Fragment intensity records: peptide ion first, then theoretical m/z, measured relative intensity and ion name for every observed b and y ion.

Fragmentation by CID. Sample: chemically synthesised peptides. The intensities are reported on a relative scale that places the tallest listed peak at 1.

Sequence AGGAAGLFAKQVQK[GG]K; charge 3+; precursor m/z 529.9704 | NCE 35
    666.393 = 1.000 (y11^2+)
    630.875 = 0.700 (y10^2+)
    730.423 = 0.500 (y13^2+)
    758.933 = 0.470 (y14^2+)
    545.822 = 0.200 (y8^2+)
    701.912 = 0.180 (y12^2+)
    517.309 = 0.160 (y3)
    328.162 = 0.130 (b5)
    257.124 = 0.090 (b4)
    472.288 = 0.090 (y7^2+)
    602.364 = 0.060 (y9^2+)
    721.399 = 0.060 (b14^2+)
    186.087 = 0.050 (b3)
    498.267 = 0.050 (b7)
    436.769 = 0.030 (y6^2+)
    616.378 = 0.030 (y4)
    744.436 = 0.030 (y5)
    385.183 = 0.020 (b6)
    389.251 = 0.020 (y2)
    645.336 = 0.020 (b8)
    716.373 = 0.020 (b9)
    372.722 = 0.010 (y5^2+)
    844.468 = 0.010 (b10)
    972.526 = 0.010 (b11)

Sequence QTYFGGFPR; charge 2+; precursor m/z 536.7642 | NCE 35
    272.172 = 1.000 (y2)
    533.283 = 0.590 (y5)
    680.352 = 0.520 (y6)
    476.262 = 0.360 (y4)
    843.415 = 0.350 (y7)
    419.240 = 0.300 (y3)
    422.211 = 0.230 (y7^2+)
    230.114 = 0.160 (b2)
    340.679 = 0.150 (y6^2+)
    175.119 = 0.090 (y1)
    393.177 = 0.090 (b3)
    801.357 = 0.060 (b7)
    898.409 = 0.060 (b8)
    472.735 = 0.020 (y8^2+)
    540.245 = 0.010 (b4)
    654.288 = 0.010 (b6)
    944.462 = 0.010 (y8)

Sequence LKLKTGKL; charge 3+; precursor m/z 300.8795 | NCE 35
    394.274 = 1.000 (y7^2+)
    330.226 = 0.320 (y6^2+)
    385.268 = 0.280 (b7^2+)
    242.186 = 0.250 (b2)
    321.221 = 0.150 (b6^2+)
    483.365 = 0.140 (b4)
    317.218 = 0.110 (y3)
    418.266 = 0.100 (y4)
    209.637 = 0.080 (y4^2+)
    132.102 = 0.020 (y1)
    273.684 = 0.020 (y5^2+)
    292.710 = 0.020 (b5^2+)
    355.270 = 0.020 (b3)
    546.361 = 0.020 (y5)
    130.602 = 0.010 (y2^2+)

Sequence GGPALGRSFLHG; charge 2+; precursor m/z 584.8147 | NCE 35
    547.299 = 1.000 (b11^2+)
    956.531 = 0.720 (b10)
    556.304 = 0.530 (y11^2+)
    527.793 = 0.350 (y10^2+)
    957.526 = 0.350 (y9)
    773.405 = 0.320 (y7)
    843.447 = 0.220 (b9)
    453.246 = 0.200 (b6)
    213.098 = 0.190 (y2)
    560.283 = 0.100 (y5)
    886.489 = 0.100 (y8)
    396.224 = 0.080 (b5)
    283.140 = 0.070 (b4)
    326.182 = 0.070 (y3)
    609.347 = 0.050 (b7)
    696.379 = 0.050 (b8)
    1054.579 = 0.040 (y10)
    422.227 = 0.030 (b9^2+)
    443.748 = 0.030 (y8^2+)
    473.251 = 0.030 (y4)
    478.769 = 0.030 (b10^2+)
    716.384 = 0.030 (y6)
    212.103 = 0.020 (b3)
    358.696 = 0.020 (y6^2+)
    387.206 = 0.010 (y7^2+)